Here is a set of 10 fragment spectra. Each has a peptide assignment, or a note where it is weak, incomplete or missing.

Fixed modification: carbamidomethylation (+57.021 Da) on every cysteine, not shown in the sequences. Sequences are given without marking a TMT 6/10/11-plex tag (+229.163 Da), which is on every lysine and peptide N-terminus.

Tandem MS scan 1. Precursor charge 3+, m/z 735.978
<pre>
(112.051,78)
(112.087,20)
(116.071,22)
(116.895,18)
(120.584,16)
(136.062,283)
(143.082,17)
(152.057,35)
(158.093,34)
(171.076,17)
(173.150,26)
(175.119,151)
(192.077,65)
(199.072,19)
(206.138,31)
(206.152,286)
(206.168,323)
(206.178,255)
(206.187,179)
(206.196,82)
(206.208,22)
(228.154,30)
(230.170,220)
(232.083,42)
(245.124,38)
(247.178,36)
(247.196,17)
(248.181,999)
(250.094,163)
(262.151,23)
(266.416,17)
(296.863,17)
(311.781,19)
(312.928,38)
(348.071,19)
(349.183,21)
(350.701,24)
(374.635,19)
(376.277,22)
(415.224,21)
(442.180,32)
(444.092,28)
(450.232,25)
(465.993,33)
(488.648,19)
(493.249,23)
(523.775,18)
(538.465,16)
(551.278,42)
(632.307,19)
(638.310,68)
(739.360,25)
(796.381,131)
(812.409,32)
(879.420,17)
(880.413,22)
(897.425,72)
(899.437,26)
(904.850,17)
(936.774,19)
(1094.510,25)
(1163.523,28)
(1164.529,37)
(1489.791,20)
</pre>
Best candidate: S(ph)RTGSESS(ph)QTGTSTTSSR (30%); else SRTGS(ph)ESS(ph)QTGTSTTSSR (25%); else S(ph)RTGSES(ph)SQTGTSTTSSR (15%); else SRTGS(ph)ES(ph)SQTGTSTTSSR (15%)
The site of the modification is ambiguous.
Organism: Homo sapiens
Peak labels for the first candidate:
<pre>
(112.051,78) <?>
(112.087,20) <imm(R-NH3)>
(116.071,22) <?>
(116.895,18) <?>
(120.584,16) <?>
(136.062,283) <?>
(143.082,17) <?>
(152.057,35) <?>
(158.093,34) <y(1)-NH3>
(171.076,17) <?>
(173.150,26) <?>
(175.119,151) <y(1)>
(192.077,65) <?>
(199.072,19) <?>
(206.138,31) <?>
(206.152,286) <?>
(206.168,323) <?>
(206.178,255) <?>
(206.187,179) <?>
(206.196,82) <?>
(206.208,22) <?>
(228.154,30) <?>
(230.170,220) <cleaved tag>
(232.083,42) <?>
(245.124,38) <y(2)-NH3>
(247.178,36) <?>
(247.196,17) <?>
(248.181,999) <?>
(250.094,163) <?>
(262.151,23) <y(2)>
(266.416,17) <?>
(296.863,17) <?>
(311.781,19) <?>
(312.928,38) <?>
(348.071,19) <?>
(349.183,21) <y(3)>
(350.701,24) <b(5)-H3PO4^2+>
(374.635,19) <?>
(376.277,22) <?>
(415.224,21) <b(6)-H3PO4^2+>
(442.180,32) <?>
(444.092,28) <?>
(450.232,25) <y(4)>
(465.993,33) <?>
(488.648,19) <?>
(493.249,23) <?>
(523.775,18) <?>
(538.465,16) <?>
(551.278,42) <y(5)>
(632.307,19) <?>
(638.310,68) <y(6)>
(739.360,25) <y(7)>
(796.381,131) <y(8)>
(812.409,32) <?>
(879.420,17) <y(9)-H2O>
(880.413,22) <?>
(897.425,72) <y(9)>
(899.437,26) <?>
(904.850,17) <?>
(936.774,19) <?>
(1094.510,25) <y(11)-H3PO4>
(1163.523,28) <?>
(1164.529,37) <?>
(1489.791,20) <?>
</pre>

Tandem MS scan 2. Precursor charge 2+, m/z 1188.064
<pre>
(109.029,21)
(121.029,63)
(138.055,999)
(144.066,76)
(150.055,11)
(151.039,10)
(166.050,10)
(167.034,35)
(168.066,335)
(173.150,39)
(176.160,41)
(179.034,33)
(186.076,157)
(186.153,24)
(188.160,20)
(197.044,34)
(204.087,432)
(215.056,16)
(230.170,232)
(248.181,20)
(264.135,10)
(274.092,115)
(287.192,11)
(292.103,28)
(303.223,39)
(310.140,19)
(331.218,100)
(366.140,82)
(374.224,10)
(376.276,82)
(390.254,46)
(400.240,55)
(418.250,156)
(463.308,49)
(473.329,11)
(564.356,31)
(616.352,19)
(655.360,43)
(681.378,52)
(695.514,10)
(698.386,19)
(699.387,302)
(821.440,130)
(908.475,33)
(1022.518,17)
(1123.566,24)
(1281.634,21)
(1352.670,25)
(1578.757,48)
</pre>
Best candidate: TSPTT(ph)PEASATNSPCTSK (98%)
PTMs: phosphorylation on T5; Formula: C89[13C]8H162N23[15N]2O39PS; Organism: Homo sapiens
Peak labels:
<pre>
(109.029,21) <?>
(121.029,63) <?>
(138.055,999) <?>
(144.066,76) <?>
(150.055,11) <?>
(151.039,10) <?>
(166.050,10) <?>
(167.034,35) <?>
(168.066,335) <?>
(173.150,39) <?>
(176.160,41) <?>
(179.034,33) <?>
(186.076,157) <?>
(186.153,24) <?>
(188.160,20) <?>
(197.044,34) <?>
(204.087,432) <?>
(215.056,16) <?>
(230.170,232) <cleaved tag>
(248.181,20) <?>
(264.135,10) <?>
(274.092,115) <?>
(287.192,11) <?>
(292.103,28) <?>
(303.223,39) <a(1)>
(310.140,19) <?>
(331.218,100) <b(1)>
(366.140,82) <?>
(374.224,10) <?>
(376.276,82) <y(1)>
(390.254,46) <a(2)>
(400.240,55) <b(2)-H2O>
(418.250,156) <b(2)>
(463.308,49) <y(2)>
(473.329,11) <?>
(564.356,31) <y(3)>
(616.352,19) <b(4)>
(655.360,43) <?>
(681.378,52) <?>
(695.514,10) <?>
(698.386,19) <?>
(699.387,302) <b(5)-H3PO4>
(821.440,130) <y(5)>
(908.475,33) <y(6)>
(1022.518,17) <y(7)>
(1123.566,24) <y(8)>
(1281.634,21) <y(10)>
(1352.670,25) <y(11)>
(1578.757,48) <y(13)>
</pre>

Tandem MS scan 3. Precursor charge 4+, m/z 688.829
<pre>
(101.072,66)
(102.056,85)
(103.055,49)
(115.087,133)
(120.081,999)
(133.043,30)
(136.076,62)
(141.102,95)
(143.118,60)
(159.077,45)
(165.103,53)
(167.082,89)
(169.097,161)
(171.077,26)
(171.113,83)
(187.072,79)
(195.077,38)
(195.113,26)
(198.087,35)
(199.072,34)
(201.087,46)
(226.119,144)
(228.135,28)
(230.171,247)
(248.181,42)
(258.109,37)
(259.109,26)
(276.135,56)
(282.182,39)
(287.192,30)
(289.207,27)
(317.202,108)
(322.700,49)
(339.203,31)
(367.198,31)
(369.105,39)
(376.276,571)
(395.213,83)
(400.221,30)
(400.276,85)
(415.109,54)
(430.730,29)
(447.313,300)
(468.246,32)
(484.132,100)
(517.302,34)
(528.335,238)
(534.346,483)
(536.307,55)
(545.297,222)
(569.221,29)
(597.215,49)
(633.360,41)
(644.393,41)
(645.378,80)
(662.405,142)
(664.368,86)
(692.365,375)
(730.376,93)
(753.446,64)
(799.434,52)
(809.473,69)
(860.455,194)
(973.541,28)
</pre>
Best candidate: not identified

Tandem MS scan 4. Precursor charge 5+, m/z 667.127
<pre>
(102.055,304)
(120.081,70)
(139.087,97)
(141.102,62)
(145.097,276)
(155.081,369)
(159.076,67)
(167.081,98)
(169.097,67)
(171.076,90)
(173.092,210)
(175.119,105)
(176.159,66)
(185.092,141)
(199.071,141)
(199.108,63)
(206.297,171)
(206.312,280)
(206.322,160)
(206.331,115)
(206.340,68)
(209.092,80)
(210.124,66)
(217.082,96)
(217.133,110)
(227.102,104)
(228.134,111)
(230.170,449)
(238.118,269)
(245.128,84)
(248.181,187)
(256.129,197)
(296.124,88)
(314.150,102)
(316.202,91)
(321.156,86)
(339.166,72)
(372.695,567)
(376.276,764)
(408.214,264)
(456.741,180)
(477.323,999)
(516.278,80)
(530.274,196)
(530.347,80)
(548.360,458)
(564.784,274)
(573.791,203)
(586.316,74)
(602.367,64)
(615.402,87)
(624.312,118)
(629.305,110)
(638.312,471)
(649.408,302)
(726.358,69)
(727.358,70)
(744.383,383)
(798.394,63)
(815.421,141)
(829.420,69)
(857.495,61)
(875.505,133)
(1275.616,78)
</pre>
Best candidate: unknown

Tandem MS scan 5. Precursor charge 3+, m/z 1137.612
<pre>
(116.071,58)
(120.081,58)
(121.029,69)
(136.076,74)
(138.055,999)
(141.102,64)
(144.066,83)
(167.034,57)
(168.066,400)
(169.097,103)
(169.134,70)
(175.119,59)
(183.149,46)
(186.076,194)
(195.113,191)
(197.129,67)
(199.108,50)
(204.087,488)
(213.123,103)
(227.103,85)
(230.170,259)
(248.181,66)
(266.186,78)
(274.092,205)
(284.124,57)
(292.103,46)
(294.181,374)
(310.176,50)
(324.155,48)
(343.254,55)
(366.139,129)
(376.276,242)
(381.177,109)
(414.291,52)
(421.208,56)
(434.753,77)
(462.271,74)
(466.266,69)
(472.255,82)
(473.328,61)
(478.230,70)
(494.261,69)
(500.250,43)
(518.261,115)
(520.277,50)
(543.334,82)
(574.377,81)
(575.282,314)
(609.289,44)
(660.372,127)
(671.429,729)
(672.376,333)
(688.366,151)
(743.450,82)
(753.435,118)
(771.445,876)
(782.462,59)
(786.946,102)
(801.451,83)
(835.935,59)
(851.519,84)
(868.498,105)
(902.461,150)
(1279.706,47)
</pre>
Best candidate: unassigned

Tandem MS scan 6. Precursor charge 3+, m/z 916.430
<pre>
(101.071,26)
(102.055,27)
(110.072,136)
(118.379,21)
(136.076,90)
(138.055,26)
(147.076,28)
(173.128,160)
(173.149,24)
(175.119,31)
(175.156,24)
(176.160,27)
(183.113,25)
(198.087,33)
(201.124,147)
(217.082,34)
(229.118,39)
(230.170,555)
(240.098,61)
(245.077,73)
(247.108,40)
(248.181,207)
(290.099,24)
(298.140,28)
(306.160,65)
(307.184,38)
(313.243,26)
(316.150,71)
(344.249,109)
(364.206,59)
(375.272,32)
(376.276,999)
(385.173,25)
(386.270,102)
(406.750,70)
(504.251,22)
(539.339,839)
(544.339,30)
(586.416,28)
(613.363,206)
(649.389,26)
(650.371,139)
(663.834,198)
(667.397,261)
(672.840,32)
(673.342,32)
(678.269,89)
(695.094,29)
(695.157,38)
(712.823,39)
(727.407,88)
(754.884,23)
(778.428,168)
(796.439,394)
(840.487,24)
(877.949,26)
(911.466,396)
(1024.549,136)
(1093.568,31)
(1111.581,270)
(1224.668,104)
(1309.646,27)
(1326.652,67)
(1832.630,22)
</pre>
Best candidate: no peptide assigned

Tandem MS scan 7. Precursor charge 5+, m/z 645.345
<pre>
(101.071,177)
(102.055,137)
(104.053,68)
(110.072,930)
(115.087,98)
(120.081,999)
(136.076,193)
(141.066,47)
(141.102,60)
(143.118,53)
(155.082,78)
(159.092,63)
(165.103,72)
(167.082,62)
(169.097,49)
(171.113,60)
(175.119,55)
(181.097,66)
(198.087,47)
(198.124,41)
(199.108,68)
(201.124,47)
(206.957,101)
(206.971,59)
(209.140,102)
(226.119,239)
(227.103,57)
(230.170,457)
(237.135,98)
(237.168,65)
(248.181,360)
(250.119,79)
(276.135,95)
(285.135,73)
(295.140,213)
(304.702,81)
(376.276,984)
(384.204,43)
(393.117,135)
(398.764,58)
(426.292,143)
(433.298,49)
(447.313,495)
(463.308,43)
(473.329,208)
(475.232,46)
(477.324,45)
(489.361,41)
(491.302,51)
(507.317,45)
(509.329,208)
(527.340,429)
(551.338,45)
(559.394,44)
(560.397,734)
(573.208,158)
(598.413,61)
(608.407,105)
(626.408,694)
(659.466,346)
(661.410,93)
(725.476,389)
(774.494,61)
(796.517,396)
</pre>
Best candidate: no peptide assigned

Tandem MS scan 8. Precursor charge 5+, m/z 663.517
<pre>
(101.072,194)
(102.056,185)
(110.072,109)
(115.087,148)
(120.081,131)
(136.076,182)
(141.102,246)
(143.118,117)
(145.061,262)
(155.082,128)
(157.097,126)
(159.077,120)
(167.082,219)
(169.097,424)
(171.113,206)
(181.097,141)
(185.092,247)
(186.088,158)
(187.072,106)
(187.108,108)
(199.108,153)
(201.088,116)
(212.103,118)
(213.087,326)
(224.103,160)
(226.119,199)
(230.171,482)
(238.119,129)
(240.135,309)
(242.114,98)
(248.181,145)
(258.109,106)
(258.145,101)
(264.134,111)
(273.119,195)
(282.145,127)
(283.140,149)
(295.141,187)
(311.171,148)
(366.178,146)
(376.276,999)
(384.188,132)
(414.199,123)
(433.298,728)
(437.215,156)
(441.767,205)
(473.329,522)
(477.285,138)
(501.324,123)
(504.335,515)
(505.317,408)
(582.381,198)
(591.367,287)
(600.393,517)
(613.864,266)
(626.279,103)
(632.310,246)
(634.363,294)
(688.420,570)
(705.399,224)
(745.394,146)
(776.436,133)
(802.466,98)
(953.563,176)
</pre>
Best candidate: none found

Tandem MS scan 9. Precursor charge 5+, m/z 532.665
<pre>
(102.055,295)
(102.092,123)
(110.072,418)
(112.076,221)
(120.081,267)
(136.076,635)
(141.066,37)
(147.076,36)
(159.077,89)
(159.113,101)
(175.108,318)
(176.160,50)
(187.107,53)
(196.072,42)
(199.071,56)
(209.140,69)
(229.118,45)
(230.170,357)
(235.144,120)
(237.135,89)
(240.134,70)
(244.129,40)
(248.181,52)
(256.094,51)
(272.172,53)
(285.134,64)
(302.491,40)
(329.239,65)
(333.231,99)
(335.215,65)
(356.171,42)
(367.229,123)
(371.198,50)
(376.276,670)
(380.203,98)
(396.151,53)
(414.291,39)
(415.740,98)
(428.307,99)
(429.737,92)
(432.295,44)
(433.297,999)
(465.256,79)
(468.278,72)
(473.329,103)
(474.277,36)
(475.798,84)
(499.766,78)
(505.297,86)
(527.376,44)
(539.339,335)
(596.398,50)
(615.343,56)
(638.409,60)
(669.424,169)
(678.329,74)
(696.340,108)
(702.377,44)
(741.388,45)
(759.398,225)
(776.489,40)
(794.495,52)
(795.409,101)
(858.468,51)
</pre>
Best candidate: not identified

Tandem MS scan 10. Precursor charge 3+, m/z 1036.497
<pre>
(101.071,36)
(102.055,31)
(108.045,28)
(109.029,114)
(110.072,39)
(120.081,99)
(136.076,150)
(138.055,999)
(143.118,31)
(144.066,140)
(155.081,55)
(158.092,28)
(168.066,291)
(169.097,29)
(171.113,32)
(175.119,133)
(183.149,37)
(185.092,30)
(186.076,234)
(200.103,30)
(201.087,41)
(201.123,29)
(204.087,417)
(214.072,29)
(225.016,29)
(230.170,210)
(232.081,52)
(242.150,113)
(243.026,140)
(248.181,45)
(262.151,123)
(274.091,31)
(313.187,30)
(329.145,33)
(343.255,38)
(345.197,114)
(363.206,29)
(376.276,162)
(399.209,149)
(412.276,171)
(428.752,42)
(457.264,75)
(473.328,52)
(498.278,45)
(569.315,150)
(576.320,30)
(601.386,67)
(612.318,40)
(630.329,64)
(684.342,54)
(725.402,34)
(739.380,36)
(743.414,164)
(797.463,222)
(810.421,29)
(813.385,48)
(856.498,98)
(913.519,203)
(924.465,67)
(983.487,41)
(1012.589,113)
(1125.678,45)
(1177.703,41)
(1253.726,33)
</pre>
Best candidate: no confident match

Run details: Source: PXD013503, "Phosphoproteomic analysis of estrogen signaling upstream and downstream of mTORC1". The sample was prepared from Homo sapiens. Measurements were performed with Q Exactive as the instrument.